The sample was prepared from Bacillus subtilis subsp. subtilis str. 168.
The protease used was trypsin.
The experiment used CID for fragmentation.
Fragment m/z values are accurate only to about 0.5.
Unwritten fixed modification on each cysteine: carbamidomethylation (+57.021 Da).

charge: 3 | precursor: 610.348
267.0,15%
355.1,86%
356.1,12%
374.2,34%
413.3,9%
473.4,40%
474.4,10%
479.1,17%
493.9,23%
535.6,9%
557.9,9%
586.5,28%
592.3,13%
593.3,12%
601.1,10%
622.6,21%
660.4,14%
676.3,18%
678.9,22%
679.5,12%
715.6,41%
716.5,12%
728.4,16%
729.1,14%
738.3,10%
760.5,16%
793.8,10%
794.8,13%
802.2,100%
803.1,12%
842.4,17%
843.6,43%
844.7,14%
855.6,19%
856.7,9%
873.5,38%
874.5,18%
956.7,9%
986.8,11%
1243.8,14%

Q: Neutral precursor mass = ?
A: Subtract 1.00728 from the m/z and multiply the result by 3: 1828.022 Da.

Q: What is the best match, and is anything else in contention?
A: {"IITTSDEILQELVNLK": "99%"}

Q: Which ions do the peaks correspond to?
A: 374.2 [y3] | 473.4 [y4] | 474.4 [y4 isotope] | 479.1 [y8++] | 493.9 [b9++] | 535.6 [y9++] | 557.9 [b10++] | 586.5 [y5] | 622.6 [b11++] | 678.9 [b12++] | 715.6 [y6] | 716.5 [y6 isotope] | 728.4 [b13++] | 760.5 [b7] | 802.2 [y14++] | 842.4 [b15++] | 843.6 [y7] | 844.7 [y7 isotope] | 855.6 [b8-H2O] | 856.7 [b8-H2O isotope] | 873.5 [b8] | 874.5 [b8 isotope] | 956.7 [y8] | 986.8 [b9] | 1243.8 [b11]

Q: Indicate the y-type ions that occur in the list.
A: y3, y4, y5, y6, y7, y8, y9 and y14.

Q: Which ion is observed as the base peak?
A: The peak at m/z 802.2 is the ion y14++, which here means the last 14 residues (TTSDEILQELVNLK), charge 2+.